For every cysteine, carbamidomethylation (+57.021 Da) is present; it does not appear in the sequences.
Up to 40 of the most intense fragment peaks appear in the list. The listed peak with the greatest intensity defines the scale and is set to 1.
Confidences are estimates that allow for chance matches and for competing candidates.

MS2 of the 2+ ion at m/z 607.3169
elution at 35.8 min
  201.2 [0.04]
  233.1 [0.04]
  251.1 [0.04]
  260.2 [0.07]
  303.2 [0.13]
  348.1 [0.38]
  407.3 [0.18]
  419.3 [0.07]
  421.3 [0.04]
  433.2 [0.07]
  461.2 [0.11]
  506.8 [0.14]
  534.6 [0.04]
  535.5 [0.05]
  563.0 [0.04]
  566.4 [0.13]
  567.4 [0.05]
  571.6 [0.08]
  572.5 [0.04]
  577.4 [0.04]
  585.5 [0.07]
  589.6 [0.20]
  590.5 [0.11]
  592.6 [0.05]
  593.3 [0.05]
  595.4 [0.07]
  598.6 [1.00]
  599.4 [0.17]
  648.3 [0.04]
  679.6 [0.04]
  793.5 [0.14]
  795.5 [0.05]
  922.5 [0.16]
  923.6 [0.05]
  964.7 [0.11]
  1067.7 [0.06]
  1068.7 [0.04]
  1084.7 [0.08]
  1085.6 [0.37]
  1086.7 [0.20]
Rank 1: KYENIFGNTK, 0.99
Calculated monoisotopic mass: 1212.6139 Da
Mass error: +4.4 ppm
Explained intensity: 48%
Backbone bonds with an ion: 6 of 9
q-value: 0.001
Residues the ladder does not order: G7-K10
Assignments: 598.6 = parent-H2O++; 1085.6 = y(9); 1086.7 = y(9) isotope; 922.5 = y(8); 793.5 = y(7); 566.4 = y(5); 419.3 = y(4); 795.5 = b(6); 567.4 = y(5) isotope; 923.6 = y(8) isotope; 648.3 = b(5); 421.3 = b(3); 679.6 = y(6)

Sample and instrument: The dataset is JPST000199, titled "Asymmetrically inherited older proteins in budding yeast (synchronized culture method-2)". Source organism: Saccharomyces cerevisiae. Sample conditions: run type: fraction series; material: daughter cells; time: one synchronized cell cycle from virgin G1 cells; fraction: 21. enzyme=trypsin. Mass spectrometer: LTQ Orbitrap. Fragment tolerance: 0.5 m/z.